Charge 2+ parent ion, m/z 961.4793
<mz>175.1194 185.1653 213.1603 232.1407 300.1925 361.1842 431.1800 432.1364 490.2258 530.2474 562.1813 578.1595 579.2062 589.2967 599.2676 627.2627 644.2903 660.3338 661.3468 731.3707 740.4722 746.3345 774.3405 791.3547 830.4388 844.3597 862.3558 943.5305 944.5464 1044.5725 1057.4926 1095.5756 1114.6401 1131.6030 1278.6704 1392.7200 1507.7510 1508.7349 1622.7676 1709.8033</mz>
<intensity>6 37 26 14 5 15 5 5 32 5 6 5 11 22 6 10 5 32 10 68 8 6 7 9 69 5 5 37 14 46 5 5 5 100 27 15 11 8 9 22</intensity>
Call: VLSDDNFSTIVAAVEEGR, probability 99%
PTMs: none | Calculated monoisotopic mass: 1920.9429 Da | Error: +0.6 ppm | Explained intensity: 86% | From protein: Calcium-transporting ATPase (atp2a3, A0A2R8QJH4) | Organism: Danio rerio | Measured neutral mass: 1920.944 Da
Matched peaks: 1131.6030 = y11; 830.4388 = y8; 731.3707 = y7; 1044.5725 = y10; 185.1653 = a2; 943.5305 = y9; 660.3338 = y6; 490.2258 = y4; 1278.6704 = y12; 213.1603 = b2; 589.2967 = y5; 1709.8033 = y16; 1392.7200 = y13; 361.1842 = y3; 232.1407 = y2; 1507.7510 = y14; 627.2627 = b6-NH3; 791.3547 = b7; 1622.7676 = y15; 175.1194 = y1; 530.2474 = b5; 431.1800 = internal-LSDD; 300.1925 = b3; 432.1364 = internal-SDDN; 644.2903 = b6

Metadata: Origin (species): Danio rerio. Conditions of this sample: material: gastrointestinal tract. The digesting enzyme was trypsin. Data were collected with HCD fragmentation on Q Exactive HF.